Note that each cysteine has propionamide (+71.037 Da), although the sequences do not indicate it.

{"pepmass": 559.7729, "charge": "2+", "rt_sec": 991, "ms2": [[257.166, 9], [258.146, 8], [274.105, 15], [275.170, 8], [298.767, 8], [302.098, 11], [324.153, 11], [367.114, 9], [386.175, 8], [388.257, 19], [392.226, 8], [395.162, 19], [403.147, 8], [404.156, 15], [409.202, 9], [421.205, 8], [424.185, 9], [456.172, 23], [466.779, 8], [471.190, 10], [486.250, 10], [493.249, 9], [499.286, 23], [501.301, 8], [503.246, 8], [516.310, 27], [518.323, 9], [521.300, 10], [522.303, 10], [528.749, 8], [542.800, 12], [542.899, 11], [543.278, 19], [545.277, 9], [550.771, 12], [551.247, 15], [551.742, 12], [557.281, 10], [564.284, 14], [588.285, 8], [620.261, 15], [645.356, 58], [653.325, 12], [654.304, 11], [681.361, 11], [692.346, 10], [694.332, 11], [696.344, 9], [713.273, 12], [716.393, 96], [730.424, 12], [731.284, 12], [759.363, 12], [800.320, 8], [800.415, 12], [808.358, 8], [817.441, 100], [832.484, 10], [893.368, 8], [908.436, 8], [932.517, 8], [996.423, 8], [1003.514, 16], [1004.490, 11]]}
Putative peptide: N[Deamidated]GETAEQLQK
Match probability: 98%
Elemental formula: C45H75N13O20
Monoisotopic mass: 1117.5251 Da
Precursor error: +5.5 ppm
Matched intensity: 50%
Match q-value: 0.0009
Source protein: Protein mono-ADP-ribosyltransferase PARP4 (PARP4, Q9UKK3)
Precursor neutral mass: 1117.531 Da
Residues the ladder does not order: G2-E3, Q9-K10
Explained peaks: 258.146 (y2-NH3+), 274.105 (a3+), 275.170 (y2+), 302.098 (b3+), 388.257 (y3+), 403.147 (b4+), 456.172 (b5-H2O+), 493.249 (y9-H2O++), 499.286 (y4-NH3+), 516.310 (y4+), 550.771 (p-H2O++), 645.356 (y5+), 713.273 (b7-H2O+), 716.393 (y6+), 731.284 (b7+), 800.415 (y7-NH3+), 817.441 (y7+), 1003.514 (y9+)

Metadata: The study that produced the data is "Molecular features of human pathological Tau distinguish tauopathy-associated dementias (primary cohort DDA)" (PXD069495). Source species: Homo sapiens. Experimental condition: material: cerebral cortex; clinical group: Alzheimer disease; extract: sarkosyl-insoluble fraction. Digest: trypsin. Tandem mass spectra were obtained on timsTOF Pro.